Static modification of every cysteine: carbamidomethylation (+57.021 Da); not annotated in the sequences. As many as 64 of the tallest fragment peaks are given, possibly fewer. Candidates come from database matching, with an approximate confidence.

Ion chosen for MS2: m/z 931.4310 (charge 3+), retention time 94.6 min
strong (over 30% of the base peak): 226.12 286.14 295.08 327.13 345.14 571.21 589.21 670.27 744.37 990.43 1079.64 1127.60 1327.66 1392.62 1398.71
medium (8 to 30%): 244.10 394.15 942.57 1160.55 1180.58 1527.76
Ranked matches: {"ADGTEDVAIM[Oxidation]M[Oxidation]VEAEATEHSWNLIK": "probable, 90%"}
Precursor error: +1.1 ppm; Cleavages seen: 7 of 24; Observed mass: 2791.271 Da; Order taken from the database: A1-G3, E5-D6, V7-V12, E15-A16, T17-K25
Fragment matches: b3 244.10, int(DVA) 286.14, int(M[Oxidation]M[Oxidation]) 295.08, b4-18 327.13, b4 345.14, int(M[Oxidation]M[Oxidation]V) 394.15, b6-18 571.21, b6 589.21, b7-18 670.27, y9 1127.60, y11 1327.66, y12 1398.71, y13 1527.76

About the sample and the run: Organism: Microbacterium sp. The protease used was trypsin. Instrument | Q Exactive HF.